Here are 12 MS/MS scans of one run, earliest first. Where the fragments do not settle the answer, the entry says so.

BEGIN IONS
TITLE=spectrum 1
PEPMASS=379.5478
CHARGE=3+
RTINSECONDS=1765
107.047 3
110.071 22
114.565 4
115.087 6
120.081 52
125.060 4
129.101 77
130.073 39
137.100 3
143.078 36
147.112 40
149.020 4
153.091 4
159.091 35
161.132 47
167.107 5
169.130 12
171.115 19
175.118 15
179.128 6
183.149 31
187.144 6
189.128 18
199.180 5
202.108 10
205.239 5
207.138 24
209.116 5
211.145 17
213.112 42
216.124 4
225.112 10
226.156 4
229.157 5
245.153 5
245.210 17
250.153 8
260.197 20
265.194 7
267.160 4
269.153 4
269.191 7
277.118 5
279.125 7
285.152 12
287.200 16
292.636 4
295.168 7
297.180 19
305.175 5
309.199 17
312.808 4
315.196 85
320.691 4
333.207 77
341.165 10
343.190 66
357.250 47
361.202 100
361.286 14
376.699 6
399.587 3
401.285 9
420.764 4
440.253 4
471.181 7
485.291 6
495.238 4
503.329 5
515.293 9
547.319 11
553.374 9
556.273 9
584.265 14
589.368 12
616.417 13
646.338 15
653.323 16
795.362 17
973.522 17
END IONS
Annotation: 147.11 (y1), 260.20 (y2), 357.25 (y3), 179.13 (y3^2+), 553.37 (y5), 584.27 (b4), 292.64 (b4^2+), 341.17 (b5^2+), 129.10 (y1-H2O), 556.27 (a4), 110.07 (Imm-H), 159.09 (Imm-W)
Sequence: LM[+15.9949]HWPVPLK - tentative, 45%

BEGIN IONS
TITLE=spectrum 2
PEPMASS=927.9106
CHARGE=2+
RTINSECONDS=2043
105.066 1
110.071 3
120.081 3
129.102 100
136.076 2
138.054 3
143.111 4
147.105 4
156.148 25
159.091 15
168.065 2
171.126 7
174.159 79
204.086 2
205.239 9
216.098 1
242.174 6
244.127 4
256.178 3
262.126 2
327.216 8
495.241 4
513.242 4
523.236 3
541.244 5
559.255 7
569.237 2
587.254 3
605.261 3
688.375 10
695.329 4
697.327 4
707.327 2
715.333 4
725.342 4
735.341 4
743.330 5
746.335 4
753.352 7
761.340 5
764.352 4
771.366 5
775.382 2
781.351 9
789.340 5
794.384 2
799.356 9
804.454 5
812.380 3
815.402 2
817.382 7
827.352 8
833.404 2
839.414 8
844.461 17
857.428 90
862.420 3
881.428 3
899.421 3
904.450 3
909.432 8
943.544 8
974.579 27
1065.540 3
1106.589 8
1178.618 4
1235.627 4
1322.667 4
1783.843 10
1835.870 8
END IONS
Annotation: 688.38 (y8), 844.46 (y10), 943.54 (y11), 1106.59 (y12), 1235.63 (y13), 1322.67 (y14), 812.38 (y17^2+), 136.08 (Imm-Y)
Sequence: DDDDASEYVGVGSIAAGGR selected as M+1 - fair, 80%

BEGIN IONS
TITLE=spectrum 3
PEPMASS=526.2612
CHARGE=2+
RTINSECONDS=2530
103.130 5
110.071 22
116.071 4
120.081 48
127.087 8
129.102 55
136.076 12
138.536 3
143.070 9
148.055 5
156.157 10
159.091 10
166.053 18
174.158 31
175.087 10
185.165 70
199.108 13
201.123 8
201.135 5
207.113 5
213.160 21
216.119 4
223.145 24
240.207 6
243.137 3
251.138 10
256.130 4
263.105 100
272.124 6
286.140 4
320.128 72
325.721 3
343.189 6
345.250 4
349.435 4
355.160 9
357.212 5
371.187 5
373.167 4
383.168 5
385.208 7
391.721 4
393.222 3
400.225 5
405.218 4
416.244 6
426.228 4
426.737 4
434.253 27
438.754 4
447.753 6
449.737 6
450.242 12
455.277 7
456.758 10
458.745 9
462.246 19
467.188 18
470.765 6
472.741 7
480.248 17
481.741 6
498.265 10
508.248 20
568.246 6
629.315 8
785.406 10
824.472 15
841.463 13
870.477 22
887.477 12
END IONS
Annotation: 166.05 (y1), 263.11 (y2), 320.13 (y3), 568.25 (y5), 213.16 (b2), 385.21 (b4), 199.11 (y2-CH4SO), 256.13 (y3-CH4SO), 185.17 (a2), 357.21 (a4), 272.12 (int GDV), 286.14 (int IGD), 120.08 (Imm-F)
Sequence: VIGDVTFGPM[+15.9949] - firm, 98%
Monoisotopic mass: 1050.5056 Da | Mass error: +2.2 ppm

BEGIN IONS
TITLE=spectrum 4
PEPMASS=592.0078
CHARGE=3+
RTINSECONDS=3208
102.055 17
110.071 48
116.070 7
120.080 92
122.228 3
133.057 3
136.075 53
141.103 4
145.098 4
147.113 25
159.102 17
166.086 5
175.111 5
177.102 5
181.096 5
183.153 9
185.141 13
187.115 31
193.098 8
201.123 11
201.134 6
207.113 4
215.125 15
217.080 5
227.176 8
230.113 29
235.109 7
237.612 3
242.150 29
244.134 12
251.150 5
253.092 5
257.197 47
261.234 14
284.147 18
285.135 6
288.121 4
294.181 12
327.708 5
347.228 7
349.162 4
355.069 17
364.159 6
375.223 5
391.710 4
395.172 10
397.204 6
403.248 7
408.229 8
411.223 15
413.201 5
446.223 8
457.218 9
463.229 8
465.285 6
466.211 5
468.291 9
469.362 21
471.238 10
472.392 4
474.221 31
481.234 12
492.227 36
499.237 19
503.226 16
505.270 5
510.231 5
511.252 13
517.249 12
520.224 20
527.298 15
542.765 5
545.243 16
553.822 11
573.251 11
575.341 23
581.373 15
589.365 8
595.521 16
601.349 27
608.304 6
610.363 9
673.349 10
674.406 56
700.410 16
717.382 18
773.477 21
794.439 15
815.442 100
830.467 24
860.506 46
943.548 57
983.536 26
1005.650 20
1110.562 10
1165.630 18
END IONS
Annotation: 147.11 (y1), 347.23 (y3), 575.34 (y5), 674.41 (y6), 773.48 (y7), 860.51 (y8), 403.25 (b3), 601.35 (b5), 700.41 (b6), 815.44 (b7), 408.23 (b7^2+), 983.54 (b9-H2O), 413.20 (int PTVD), 120.08 (Imm-F)
Sequence: FRVPTVDVSVVDLTVK - firm, 99%
Monoisotopic mass: 1773.0036 Da | Mass error: -1.2 ppm

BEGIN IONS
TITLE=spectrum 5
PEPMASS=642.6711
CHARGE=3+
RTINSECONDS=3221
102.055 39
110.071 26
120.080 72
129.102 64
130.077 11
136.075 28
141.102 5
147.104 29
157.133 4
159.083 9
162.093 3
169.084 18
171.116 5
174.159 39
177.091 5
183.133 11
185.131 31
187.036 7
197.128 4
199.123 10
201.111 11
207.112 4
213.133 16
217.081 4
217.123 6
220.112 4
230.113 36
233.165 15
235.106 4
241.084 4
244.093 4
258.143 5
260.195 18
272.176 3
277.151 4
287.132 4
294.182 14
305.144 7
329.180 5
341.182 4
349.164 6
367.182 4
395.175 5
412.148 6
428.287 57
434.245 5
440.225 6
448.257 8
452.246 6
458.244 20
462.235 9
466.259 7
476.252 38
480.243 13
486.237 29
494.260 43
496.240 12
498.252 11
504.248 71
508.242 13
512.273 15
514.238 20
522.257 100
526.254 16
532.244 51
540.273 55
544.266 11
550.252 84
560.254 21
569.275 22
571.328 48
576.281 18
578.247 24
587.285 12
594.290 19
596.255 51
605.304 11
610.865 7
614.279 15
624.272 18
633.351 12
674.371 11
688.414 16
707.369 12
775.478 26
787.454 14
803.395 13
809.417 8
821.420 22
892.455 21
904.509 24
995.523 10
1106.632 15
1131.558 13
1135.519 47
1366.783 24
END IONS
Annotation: 260.20 (y2), 428.29 (y4), 775.48 (y7), 904.51 (y8), 594.29 (b5), 707.37 (b6), 821.42 (b7), 892.46 (b8), 129.10 (y1-H2O), 576.28 (b5-H2O), 803.40 (b7-H2O), 102.06 (a1), 217.08 (a2), 110.07 (Imm-H), 120.08 (Imm-F)
Sequence: EDIHVLNAEESFLPALK selected as M+1 - firm, 99%
Monoisotopic mass: 1923.9942 Da

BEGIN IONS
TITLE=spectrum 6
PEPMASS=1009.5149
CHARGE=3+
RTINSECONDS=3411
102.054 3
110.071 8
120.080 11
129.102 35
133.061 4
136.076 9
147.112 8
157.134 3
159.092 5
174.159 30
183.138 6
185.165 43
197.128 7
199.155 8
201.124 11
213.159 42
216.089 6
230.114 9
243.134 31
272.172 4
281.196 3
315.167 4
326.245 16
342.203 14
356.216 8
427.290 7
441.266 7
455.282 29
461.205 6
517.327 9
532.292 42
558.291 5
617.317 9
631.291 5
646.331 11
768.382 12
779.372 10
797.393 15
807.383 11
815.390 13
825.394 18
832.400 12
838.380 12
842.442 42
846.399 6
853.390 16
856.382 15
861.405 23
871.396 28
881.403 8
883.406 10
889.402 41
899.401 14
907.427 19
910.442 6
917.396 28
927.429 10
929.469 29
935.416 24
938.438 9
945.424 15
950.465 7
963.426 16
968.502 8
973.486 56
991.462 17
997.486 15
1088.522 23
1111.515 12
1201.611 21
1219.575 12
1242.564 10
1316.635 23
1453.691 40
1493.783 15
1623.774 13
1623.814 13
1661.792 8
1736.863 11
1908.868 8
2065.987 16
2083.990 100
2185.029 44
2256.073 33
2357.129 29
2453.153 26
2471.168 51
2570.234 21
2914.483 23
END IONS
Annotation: 532.29 (y4), 646.33 (y5), 842.44 (y7), 973.49 (y8), 1088.52 (y9), 1201.61 (y10), 1316.64 (y11), 1453.69 (y12), 1623.81 (y14), 950.47 (y16^2+), 2083.99 (y18), 2185.03 (y19), 2256.07 (y20), 2357.13 (y21), 2471.17 (y22), 2570.23 (y23), 213.16 (b2), 326.25 (b3), 455.28 (b4), 2065.99 (y18-H2O), 2453.15 (y22-H2O), 185.17 (a2), 427.29 (a4), 197.13 (int PV), 243.13 (int IE), 315.17 (int VNT), 342.20 (int IEV), 356.22 (int IIE), 461.21 (int PSFE), 102.05 (Imm-E), 110.07 (Imm-H), 120.08 (Imm-F), 136.08 (Imm-Y)
Sequence: VIIEVNTATPSFEGLHDIDMPVNPPYR selected as M+2 - firm, 99%
Monoisotopic mass: 3023.5063 Da

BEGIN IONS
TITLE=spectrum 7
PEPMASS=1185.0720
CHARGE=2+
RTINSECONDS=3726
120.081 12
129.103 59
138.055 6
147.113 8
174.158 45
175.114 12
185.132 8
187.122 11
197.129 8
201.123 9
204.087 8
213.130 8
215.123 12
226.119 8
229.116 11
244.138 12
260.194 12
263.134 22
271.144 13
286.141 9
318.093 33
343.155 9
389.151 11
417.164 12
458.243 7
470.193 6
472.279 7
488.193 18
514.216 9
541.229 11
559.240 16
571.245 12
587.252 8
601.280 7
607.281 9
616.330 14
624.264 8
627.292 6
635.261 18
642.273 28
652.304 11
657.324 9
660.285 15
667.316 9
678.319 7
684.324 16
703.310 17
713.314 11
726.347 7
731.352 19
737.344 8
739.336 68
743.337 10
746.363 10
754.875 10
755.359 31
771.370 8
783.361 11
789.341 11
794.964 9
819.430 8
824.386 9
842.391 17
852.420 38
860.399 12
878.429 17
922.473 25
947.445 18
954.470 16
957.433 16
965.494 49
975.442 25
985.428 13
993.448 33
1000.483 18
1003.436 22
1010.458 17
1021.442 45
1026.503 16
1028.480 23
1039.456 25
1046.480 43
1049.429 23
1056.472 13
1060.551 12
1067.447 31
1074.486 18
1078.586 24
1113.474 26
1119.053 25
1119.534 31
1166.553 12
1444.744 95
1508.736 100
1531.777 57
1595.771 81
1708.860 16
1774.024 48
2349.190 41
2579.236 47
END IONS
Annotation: 652.30 (y5), 739.34 (y6), 852.42 (y7), 965.49 (y8), 1078.59 (y9), 1508.74 (y13), 754.88 (y13^2+), 1595.77 (y14), 1708.86 (y15), 318.09 (b3), 417.16 (b4), 488.19 (b5), 559.24 (b6), 660.29 (b7), 860.40 (b9), 1028.48 (b11), 1444.74 (y13-CH4SO), 746.36 (y13-NH3^2+), 1531.78 (y14-CH4SO), 470.19 (b5-H2O), 541.23 (b6-H2O), 642.27 (b7-H2O), 755.36 (b8-H2O), 842.39 (b9-H2O), 286.14 (int DVA), 657.32 (int PAM[+15.9949]DIL), 120.08 (Imm-F)
Sequence: SDDVAATLSPAM[+15.9949]DILISSNFER selected as M+1 - good, 95%
Monoisotopic mass: 2367.1264 Da

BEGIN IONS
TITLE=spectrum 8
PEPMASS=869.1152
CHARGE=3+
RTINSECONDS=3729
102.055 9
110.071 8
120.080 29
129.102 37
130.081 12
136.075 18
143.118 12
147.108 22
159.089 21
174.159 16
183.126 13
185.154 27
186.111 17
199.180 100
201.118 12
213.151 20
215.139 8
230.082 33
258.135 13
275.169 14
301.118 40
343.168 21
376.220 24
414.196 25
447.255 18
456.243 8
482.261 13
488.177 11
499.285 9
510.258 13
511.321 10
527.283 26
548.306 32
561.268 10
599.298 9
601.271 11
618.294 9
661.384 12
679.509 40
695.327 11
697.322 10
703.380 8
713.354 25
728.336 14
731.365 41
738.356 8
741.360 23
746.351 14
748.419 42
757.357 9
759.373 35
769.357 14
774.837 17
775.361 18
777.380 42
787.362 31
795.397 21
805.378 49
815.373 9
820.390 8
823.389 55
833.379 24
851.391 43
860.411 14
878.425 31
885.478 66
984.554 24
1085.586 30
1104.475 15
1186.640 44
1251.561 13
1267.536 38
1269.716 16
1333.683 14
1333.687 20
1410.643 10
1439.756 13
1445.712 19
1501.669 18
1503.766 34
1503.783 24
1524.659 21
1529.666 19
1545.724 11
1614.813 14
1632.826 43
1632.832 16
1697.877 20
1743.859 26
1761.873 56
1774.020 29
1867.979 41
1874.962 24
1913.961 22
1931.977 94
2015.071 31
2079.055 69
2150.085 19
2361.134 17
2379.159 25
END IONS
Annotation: 275.17 (y2), 376.22 (y3), 447.26 (y4), 548.31 (y5), 661.38 (y6), 748.42 (y7), 885.48 (y8), 984.55 (y9), 1085.59 (y10), 1186.64 (y11), 1333.68 (y12), 1503.78 (y14), 1632.83 (y15), 1761.87 (y16), 1874.96 (y17), 1931.98 (y18), 2079.06 (y19), 2150.09 (y20), 2379.16 (y22), 456.24 (b4), 527.28 (b5), 731.37 (b7), 129.10 (y1-H2O), 1614.81 (y15-H2O), 1697.88 (y16-CH4SO), 1743.86 (y16-H2O), 1867.98 (y18-CH4SO), 1913.96 (y18-H2O), 2361.13 (y22-H2O), 510.26 (b5-NH3), 713.35 (b7-H2O), 199.18 (a2), 499.29 (a5), 703.38 (a7), 215.14 (int IT), 414.20 (int IN[+0.9840]NA), 102.06 (Imm-E), 110.07 (Imm-H), 120.08 (Imm-F)
Sequence: IIN[+0.9840]NAFGIEEGLM[+15.9949]TTVHSITATQK - fair, 70%; else IINN[+0.9840]AFGIEEGLM[+15.9949]TTVHSITATQK - speculative, 25%

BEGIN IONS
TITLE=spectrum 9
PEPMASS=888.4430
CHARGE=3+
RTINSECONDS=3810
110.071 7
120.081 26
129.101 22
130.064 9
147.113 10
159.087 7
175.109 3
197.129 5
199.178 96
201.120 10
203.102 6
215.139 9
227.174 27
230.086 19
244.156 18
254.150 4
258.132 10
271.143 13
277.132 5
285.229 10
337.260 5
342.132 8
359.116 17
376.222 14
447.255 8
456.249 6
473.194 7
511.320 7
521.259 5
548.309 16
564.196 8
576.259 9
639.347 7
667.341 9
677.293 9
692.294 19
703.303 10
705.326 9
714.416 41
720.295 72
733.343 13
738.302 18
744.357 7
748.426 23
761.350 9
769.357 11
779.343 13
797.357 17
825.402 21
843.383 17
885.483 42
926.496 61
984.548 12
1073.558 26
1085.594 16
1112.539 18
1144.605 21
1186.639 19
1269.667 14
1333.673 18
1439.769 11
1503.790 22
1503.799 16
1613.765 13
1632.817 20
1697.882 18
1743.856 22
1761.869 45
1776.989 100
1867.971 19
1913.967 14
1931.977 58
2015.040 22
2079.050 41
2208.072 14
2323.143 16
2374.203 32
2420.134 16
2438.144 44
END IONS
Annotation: nothing assigned
Sequence: unknown

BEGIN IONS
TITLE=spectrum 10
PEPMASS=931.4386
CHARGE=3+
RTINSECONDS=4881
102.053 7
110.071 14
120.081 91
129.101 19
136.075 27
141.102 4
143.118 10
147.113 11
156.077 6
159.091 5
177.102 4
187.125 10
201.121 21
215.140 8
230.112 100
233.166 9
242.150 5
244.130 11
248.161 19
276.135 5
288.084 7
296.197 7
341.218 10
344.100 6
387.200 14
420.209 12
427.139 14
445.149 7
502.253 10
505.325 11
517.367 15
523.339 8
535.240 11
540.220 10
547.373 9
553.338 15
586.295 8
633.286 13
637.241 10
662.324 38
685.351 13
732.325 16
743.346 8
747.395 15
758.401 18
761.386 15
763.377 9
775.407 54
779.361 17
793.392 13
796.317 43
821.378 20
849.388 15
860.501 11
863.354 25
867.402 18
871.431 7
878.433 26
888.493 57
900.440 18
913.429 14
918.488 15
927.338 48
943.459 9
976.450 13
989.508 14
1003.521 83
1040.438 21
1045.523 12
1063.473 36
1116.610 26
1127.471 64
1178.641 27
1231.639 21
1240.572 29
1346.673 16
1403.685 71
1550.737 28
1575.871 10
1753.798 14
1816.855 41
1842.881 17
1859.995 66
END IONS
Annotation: 147.11 (y1), 248.16 (y2), 387.20 (b3), 662.32 (b5), 775.41 (b6), 888.49 (b7), 1003.52 (b8), 1116.61 (b9), 1231.64 (b10), 1346.67 (b11), 1403.69 (b12), 1550.74 (b13), 129.10 (y1-H2O), 860.50 (a7), 288.08 (int DDG), 120.08 (Imm-F)
Sequence: RTEFQLLDIDDGFLSLMTM[+15.9949]DGETK selected as M+1 - tentative, 45%; else RTEFQLLDIDDGFLSLM[+15.9949]TMDGETK selected as M+1 - tentative, 45%

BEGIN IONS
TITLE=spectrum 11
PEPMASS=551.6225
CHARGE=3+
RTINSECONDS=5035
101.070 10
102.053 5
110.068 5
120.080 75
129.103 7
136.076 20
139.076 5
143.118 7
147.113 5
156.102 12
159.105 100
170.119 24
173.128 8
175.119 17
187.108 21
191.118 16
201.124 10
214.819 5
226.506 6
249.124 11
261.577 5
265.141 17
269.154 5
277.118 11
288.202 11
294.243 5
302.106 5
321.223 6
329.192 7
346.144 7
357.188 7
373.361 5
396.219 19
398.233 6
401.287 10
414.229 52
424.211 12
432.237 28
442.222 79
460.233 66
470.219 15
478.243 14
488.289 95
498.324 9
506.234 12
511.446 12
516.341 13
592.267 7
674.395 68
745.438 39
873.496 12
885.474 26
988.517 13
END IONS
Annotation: 175.12 (y1), 288.20 (y2), 401.29 (y3), 674.40 (y5), 745.44 (y6), 873.50 (y7), 988.52 (y8), 187.11 (b2), 329.19 (y5-NH3^2+), 101.07 (Imm-Q), 120.08 (Imm-F)
Sequence: SVFESLDQAWSLLR selected as M+2 - firm, 99%
Monoisotopic mass: 1649.8413 Da

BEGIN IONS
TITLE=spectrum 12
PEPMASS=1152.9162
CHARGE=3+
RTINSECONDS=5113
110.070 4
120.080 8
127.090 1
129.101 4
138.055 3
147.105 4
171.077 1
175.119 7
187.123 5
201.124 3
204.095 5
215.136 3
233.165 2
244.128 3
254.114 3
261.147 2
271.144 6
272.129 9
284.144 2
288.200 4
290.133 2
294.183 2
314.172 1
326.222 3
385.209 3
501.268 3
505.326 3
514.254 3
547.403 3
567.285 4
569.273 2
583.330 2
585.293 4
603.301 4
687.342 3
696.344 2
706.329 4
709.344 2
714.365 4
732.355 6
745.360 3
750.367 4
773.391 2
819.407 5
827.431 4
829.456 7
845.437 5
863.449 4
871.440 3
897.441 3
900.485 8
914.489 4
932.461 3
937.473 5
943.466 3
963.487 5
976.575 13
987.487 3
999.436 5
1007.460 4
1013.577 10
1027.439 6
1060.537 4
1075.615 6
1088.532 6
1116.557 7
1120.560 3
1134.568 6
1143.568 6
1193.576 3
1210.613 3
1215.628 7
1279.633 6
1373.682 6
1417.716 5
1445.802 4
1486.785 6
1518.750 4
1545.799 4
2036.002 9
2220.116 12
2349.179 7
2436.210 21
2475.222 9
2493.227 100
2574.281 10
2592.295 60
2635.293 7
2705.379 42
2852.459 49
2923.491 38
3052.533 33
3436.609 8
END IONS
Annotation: 175.12 (y1), 288.20 (y2), 829.46 (y7), 900.49 (y8), 1013.58 (y9), 1215.63 (y11), 1373.68 (y13), 1486.79 (y14), 2036.00 (y18), 2220.12 (y20), 2349.18 (y21), 2436.21 (y22), 2493.23 (y23), 2592.30 (y24), 2705.38 (y25), 2852.46 (y26), 2923.49 (y27), 3052.53 (y28), 290.13 (b3), 603.30 (b6), 750.37 (b7), 863.45 (b8), 1120.56 (b21^2+), 314.17 (y5-NH3^2+), 2475.22 (y23-H2O), 2574.28 (y24-H2O), 1417.72 (y26-H2O^2+), 171.08 (b2-H2O), 272.13 (b3-H2O), 385.21 (b4-H2O), 514.25 (b5-H2O), 585.29 (b6-H2O), 732.36 (b7-H2O), 845.44 (b8-H2O), 201.12 (int LS), 244.13 (int VGS), 120.08 (Imm-F)
Sequence: TSTIEAFLVGSEALYRDDLSASDLANAINEIR selected as M+2 - firm, 99%
Monoisotopic mass: 3453.7264 Da

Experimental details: The protease used was trypsin.